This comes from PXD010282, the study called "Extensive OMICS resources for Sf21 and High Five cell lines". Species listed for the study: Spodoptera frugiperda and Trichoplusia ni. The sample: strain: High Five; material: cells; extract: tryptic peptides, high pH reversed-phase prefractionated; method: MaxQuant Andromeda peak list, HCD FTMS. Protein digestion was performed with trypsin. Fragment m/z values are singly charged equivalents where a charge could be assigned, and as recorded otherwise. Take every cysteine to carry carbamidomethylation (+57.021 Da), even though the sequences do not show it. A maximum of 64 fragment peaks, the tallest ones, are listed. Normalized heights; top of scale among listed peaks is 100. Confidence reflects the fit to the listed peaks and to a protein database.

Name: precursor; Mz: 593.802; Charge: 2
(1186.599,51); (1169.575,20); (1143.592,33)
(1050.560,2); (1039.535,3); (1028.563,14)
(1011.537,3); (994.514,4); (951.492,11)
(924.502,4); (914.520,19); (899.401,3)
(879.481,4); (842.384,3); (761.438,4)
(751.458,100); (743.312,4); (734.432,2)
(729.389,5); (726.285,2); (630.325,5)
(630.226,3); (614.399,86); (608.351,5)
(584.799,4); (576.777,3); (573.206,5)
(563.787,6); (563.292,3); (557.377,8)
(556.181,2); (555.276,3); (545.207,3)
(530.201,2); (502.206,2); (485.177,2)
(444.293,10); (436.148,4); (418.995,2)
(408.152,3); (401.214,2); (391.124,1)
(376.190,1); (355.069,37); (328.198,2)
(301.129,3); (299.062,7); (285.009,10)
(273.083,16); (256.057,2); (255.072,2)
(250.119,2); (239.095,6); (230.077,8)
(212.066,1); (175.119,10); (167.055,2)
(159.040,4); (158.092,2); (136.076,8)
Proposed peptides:
1) (carb)-DNYHGLVGIR, 0.75
Measured neutral mass: 1185.589 Da
Identified fragments:
136.076: Imm-Y
158.092: y1-NH3
159.040: b1
175.119: y1
255.072: b2-H2O
256.057: b2-NH3
273.083: b2
301.129: YH internal
328.198: y3-NH3
408.152: a3
436.148: b3
444.293: y4
545.207: a4
556.181: b4-NH3
557.377: y5
573.206: b4
584.799: precursor-H2O++
614.399: y6
630.226: b5
726.285: b6-NH3
734.432: y7-NH3
743.312: b6
751.458: y7
842.384: b7
899.401: b8
914.520: y8
1011.537: y9-NH3
1028.563: y9
1186.599: precursor